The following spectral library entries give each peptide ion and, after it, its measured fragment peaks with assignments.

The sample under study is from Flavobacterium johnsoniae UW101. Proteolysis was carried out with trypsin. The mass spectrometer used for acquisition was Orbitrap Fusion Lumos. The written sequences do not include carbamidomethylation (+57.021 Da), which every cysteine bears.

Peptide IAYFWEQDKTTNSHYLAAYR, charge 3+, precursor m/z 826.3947
157.096=199
157.133=307 "a2"
158.091=201 "y1-NH3"
159.091=402 "imm. W"
162.281=154
175.086=233
175.118=1000 "y1"
178.208=253
182.241=156
183.130=176
185.128=485 "b2"
197.127=190
200.139=303
203.101=199
207.112=272
215.138=751
221.126=221
226.117=201
228.133=204
228.912=203
241.154=240
243.133=321
253.867=164
283.143=517
317.217=257
334.154=364
348.190=255 "b3"
373.742=193
403.125=205
407.082=198
409.217=197 "y3"
423.683=177
442.190=224
480.252=285 "y4"
551.656=178
593.339=633 "y5"
627.314=227
632.337=234
645.314=206
663.328=282 "b5-H2O"
670.319=631
694.307=197
712.861=226 "y12++"
756.401=535 "y6"
798.397=356
808.382=293
816.897=317
893.459=365 "y7"
901.395=260
935.366=222
980.495=226 "y8"
991.968=255 "y16++"
1048.398=353
1090.496=260
1094.530=477 "y9"
1146.844=253
1162.437=216
1195.583=315 "y10"
1263.490=501
1296.617=548 "y11"
1394.531=239
Confidence: very strong